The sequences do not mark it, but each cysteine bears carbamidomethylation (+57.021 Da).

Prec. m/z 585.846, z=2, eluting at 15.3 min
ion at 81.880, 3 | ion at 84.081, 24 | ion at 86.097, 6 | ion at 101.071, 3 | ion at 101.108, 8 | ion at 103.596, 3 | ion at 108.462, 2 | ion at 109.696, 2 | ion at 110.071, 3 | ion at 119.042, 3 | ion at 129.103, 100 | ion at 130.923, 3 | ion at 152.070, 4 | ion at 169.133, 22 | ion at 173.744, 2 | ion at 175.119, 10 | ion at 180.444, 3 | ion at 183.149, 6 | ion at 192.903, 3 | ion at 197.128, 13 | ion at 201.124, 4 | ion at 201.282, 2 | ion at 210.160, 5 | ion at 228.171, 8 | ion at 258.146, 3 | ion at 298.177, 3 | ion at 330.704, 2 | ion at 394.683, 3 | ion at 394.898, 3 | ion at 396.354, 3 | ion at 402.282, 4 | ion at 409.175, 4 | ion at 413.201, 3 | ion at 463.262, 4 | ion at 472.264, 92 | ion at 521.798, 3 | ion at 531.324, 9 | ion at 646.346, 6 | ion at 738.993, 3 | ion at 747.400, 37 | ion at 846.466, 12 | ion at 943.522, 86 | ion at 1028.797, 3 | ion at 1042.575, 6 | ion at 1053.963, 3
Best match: KVPVTDEKVR (99%)
Theoretical neutral mass: 1169.6768 Da | Matched intensity: 67% | Backbone bonds with an ion: 8 of 9 | From protein: Electron transfer flavoprotein FAD-binding domain protein (etfA, B0MCQ6) | Protein positions: 192-201 | Protein's organism: Anaerostipes caccae | Measured neutral mass: 1169.677 Da
Ion assignments: 175.12 is y1 | 402.28 is y3 | 531.32 is y4 | 646.35 is y5 | 747.40 is y6 | 846.47 is y7 | 943.52 is y8 | 472.26 is y8++ | 521.80 is y9++ | 228.17 is b2 | 463.26 is y8-H2O++ | 210.16 is b2-H2O | 101.11 is a1 | 169.13 is int. VP-CO | 197.13 is int. VP | 201.12 is int. VT | 258.15 is int. EK | 298.18 is int. PVT | 413.20 is int. PVTD | 84.08 is immonium K-NH3

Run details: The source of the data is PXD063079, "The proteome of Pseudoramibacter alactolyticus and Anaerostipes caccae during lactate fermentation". The study covers Anaerostipes caccae and Pseudoramibacter alactolyticus. Experimental condition: material: cells; time: mid-exponential phase. Cleavage enzyme: trypsin. Data were collected with HCD fragmentation on Q Exactive.